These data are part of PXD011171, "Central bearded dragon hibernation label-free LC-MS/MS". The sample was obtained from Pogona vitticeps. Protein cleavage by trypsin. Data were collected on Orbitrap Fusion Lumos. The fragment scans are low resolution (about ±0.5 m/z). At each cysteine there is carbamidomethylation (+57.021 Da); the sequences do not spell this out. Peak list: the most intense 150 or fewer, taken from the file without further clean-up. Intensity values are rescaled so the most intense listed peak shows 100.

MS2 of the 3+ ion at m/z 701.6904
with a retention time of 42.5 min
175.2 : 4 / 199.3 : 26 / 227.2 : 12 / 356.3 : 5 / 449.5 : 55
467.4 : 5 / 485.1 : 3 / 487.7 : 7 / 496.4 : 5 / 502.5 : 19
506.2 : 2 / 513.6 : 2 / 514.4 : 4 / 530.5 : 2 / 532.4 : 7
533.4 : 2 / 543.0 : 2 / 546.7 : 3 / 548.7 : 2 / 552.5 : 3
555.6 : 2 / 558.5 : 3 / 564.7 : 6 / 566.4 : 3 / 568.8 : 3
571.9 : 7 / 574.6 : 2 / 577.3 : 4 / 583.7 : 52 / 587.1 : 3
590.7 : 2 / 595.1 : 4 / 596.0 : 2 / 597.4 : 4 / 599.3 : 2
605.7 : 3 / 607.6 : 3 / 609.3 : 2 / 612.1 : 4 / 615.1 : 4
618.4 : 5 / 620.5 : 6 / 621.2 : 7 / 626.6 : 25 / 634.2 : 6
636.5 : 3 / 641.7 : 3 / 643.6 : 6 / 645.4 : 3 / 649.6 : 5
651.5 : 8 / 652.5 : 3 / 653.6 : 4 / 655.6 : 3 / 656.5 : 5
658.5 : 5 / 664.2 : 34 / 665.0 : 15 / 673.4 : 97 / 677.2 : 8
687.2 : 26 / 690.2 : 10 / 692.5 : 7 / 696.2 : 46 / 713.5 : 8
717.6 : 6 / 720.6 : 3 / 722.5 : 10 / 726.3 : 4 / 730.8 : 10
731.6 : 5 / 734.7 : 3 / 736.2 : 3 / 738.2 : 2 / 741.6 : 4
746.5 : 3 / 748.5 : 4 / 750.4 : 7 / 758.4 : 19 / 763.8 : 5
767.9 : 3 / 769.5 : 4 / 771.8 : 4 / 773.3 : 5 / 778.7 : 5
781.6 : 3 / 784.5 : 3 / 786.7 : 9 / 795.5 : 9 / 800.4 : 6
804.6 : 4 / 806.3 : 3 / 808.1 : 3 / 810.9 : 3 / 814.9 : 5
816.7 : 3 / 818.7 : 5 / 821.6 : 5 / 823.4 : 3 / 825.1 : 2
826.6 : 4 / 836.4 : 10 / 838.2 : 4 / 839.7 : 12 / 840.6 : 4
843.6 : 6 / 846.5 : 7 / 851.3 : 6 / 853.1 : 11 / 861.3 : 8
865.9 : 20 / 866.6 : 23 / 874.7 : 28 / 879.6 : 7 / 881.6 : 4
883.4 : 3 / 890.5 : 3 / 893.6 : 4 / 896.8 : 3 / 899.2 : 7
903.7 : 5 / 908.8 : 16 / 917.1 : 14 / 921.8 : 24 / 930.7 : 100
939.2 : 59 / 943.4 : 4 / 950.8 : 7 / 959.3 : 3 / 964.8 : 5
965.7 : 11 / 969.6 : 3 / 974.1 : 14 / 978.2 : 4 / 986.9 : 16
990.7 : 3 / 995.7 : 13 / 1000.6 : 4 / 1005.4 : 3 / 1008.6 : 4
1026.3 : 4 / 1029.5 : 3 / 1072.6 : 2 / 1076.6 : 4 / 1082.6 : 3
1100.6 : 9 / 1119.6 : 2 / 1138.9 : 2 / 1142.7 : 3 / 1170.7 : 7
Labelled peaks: y1 = 175.2; y7 = 750.4; y9(2+) = 502.5; y11(2+) = 673.4; y11(3+) = 449.5; y12(2+) = 730.8; y13(2+) = 795.5; y15(2+) = 874.7; y15(3+) = 583.7; y16(2+) = 939.2; y16(3+) = 626.6; y17(2+) = 995.7; y17(3+) = 664.2; b2 = 227.2; b3 = 356.3; b7 = 758.4; b9 = 1100.6; b11(2+) = 677.2; b16(2+) = 921.8; a2 = 199.3
Shortlist:
- LIEGTEDWRPRTGTTQSR [near certain]
Modifications: none; Formula: C88H143N29O31; Theoretical neutral mass: 2102.0505 Da; Precursor mass error: -0.5 ppm; Intensity explained: 39%; Taxon: Pogona vitticeps; Order not fixed by the main ion series: G4-T5, W8-R9, P10-R11, T12-Q16